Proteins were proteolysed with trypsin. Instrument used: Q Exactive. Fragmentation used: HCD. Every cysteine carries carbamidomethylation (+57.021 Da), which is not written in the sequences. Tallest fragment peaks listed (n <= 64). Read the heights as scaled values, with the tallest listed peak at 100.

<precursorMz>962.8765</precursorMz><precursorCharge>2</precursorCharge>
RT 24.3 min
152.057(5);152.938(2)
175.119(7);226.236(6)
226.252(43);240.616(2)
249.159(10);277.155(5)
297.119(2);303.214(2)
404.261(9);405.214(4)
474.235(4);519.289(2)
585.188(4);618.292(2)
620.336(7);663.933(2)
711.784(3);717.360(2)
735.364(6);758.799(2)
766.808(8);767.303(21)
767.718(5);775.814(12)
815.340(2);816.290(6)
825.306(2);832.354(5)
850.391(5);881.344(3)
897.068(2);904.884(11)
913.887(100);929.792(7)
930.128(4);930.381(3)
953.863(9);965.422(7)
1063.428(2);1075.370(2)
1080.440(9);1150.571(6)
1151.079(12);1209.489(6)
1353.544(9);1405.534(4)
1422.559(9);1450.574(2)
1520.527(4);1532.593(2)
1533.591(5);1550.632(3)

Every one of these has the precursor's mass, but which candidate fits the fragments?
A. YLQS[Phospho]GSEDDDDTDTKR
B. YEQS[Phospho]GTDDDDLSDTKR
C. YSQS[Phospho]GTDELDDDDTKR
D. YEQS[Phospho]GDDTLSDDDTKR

Best fit: A
Ion types: b and y; matched: 16 for A, 5 for B, 5 for C and 5 for D.

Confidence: 0.95
What each peak is:
| m/z | ion |
|---|---|
| 175.119 | y1 |
| 303.214 | y2 |
| 404.261 | y3 |
| 519.289 | y4 |
| 620.336 | y5 |
| 735.364 | y6 |
| 850.391 | y7 |
| 965.422 | y8 |
| 1080.440 | y9 |
| 1209.489 | y10 |
| 1353.544 | y12 |
| 1520.527 | y13 |
| 881.344 | y15²⁺ |
| 277.155 | b2 |
| 405.214 | b3 |
| 1075.370 | b9 |
| 717.360 | y6-H2O |
| 1422.559 | y13-H3PO4 |
| 711.784 | y13-H3PO4²⁺ |
| 1550.632 | y14-H3PO4 |
| 775.814 | y14-H3PO4²⁺ |
| 816.290 | y14-NH3²⁺ |
| 832.354 | y15-H3PO4²⁺ |
| 474.235 | b4-H3PO4 |
| 618.292 | b6-H3PO4 |
| 249.159 | a2 |
| 913.887 | parent-H3PO4²⁺ |
| 953.863 | parent-H2O²⁺ |